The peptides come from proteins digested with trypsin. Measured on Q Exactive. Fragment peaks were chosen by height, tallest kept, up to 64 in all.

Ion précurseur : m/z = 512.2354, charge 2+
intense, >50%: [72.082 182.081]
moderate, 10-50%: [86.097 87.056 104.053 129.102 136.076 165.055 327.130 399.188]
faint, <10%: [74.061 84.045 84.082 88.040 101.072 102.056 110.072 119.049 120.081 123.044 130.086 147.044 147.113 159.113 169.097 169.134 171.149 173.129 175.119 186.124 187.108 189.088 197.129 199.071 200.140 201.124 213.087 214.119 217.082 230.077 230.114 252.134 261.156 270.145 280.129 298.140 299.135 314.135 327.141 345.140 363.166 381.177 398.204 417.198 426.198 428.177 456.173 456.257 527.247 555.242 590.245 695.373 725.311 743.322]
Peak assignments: y1+ = 182.08, b2+ = 217.08, b4+ = 417.20, b7+ = 743.32, y5-NH3+ = 590.25, b2-H2O+ = 199.07, b3-H2O+ = 298.14, b4-H2O+ = 399.19, b7-H2O+ = 725.31, a1+ = 102.06, a2+ = 189.09, SV-CO internal = 159.11, SV-H2O internal = 169.10, VT-CO internal = 173.13, NV-CO internal = 186.12, SV internal = 187.11, VT internal = 201.12, PD internal = 213.09, NV internal = 214.12, DN internal = 230.08, TPD internal = 314.14, PDN internal = 327.13, PDNV internal = 426.20, TPDN internal = 428.18, imm. V = 72.08, imm. T = 74.06, imm. E-H2O = 84.05, imm. N = 87.06, imm. D = 88.04, imm. Y = 136.08
Best hit: ESVTPDNVY - 98%
Monoisotopic mass: 1022.4557 Da
Matched intensity: 67%
Cleavages seen: 4 of 8
Residues the ladder does not order: E1-S2, V3-T4, P5-N7